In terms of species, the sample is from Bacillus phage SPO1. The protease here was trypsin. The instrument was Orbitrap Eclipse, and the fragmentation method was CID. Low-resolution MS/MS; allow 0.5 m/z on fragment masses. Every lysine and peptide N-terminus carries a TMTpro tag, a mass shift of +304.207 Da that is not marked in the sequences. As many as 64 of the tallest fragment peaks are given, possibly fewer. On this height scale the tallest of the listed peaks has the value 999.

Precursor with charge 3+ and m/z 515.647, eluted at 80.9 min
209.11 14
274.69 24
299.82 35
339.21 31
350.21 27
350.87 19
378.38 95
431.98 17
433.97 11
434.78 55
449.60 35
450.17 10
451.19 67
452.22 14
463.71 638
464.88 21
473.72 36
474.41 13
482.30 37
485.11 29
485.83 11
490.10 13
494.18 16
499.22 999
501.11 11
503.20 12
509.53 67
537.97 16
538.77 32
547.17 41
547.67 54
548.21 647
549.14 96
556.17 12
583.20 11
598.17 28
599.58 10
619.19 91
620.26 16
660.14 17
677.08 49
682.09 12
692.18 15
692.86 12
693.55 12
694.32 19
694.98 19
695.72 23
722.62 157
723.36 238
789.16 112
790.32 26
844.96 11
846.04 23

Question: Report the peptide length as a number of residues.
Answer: 8 amino acid residues.

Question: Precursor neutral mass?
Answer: (m/z − 1.00728) × 3 = 1543.919 Da.

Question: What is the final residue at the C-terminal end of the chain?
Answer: K = lysine.

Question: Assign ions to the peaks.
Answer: 451.19 = y1 | 548.21 = y2 | 619.19 = y3 | 378.38 = y4 2+ | 547.17 = b2 | 789.16 = b4 | 463.71 = b5 2+ | 499.22 = b6 2+ | 538.77 = b7-H2O 2+ | 452.22 = y1 M+1 | 549.14 = y2 M+1 | 620.26 = y3 M+1 | 790.32 = b4 M+1

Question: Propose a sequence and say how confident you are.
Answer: ELLEHAPK
Estimated probability: 99%

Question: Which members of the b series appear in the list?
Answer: b2, b4, b5 and b6.